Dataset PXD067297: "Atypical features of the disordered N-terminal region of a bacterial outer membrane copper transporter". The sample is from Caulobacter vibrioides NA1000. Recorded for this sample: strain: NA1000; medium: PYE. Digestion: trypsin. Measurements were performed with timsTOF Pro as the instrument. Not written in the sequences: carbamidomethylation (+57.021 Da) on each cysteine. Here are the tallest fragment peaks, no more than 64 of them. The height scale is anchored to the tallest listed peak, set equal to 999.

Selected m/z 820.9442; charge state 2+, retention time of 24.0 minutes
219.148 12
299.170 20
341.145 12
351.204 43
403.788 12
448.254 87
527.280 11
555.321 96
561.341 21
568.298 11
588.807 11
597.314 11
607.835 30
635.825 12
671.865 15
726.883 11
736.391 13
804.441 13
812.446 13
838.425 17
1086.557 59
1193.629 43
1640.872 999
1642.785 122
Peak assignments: 351.20 y3+; 448.25 y4+; 561.34 y5+; 1086.56 y11+; 607.84 y12++; 671.87 y14++; 299.17 b3+; 555.32 b6+; 838.43 b9+; 1193.63 b13+; 597.31 b13++; 726.88 y15-H2O++; 588.81 b13-NH3++; 1640.87 prec+; 341.15 int(PGEG)
ID: VAQGAKPGEGGQLPGFK 0.90
Mods: none
Calculated monoisotopic mass: 1639.8682 Da
Error: +3.4 ppm
Intensity explained: 87%
From protein: Glutamate synthase [NADPH] large chain (gltB, A0A0H3CDU5)
Residues: 961-977
Taxon: Caulobacter vibrioides